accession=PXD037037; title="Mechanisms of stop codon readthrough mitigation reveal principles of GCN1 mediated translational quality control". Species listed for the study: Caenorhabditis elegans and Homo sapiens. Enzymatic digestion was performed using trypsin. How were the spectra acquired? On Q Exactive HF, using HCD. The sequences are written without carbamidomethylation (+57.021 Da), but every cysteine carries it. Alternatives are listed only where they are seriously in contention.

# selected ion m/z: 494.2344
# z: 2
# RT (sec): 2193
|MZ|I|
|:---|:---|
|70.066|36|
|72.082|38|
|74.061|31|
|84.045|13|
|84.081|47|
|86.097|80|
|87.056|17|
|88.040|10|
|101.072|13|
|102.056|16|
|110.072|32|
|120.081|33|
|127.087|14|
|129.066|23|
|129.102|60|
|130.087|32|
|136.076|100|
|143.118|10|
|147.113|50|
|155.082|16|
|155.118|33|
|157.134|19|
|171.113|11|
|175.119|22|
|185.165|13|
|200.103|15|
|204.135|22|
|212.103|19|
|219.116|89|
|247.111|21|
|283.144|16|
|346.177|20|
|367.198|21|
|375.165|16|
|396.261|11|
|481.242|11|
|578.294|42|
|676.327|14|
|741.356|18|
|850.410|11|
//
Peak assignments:
136.076,Imm-Y
219.116,a2+
129.102,y1-H2O+
147.113,y1+
84.081,Imm-K-NH3
578.294,y5+
72.082,Imm-V
70.066,Imm-P
130.087,y1-NH3+
204.135,y2+
247.111,b2+
367.198,y3+
346.177,b3-CH4SO+
212.103,PN internal
741.356,y6+
87.056,Imm-N
375.165,YPN internal
481.242,y4+
Ranking:
* M[Oxidation]VYPNYGK (99%)
Modified residues: oxidation on M1
Molecular formula: C45H66N10O13S
Bond coverage: 6 of 7
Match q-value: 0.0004
Source protein: NCAM (Neural cell adhesion molecule) homolog (ncam-1, Q8MQ86)
Position in protein: 612-619
Residues whose order the peaks leave open: M1-V2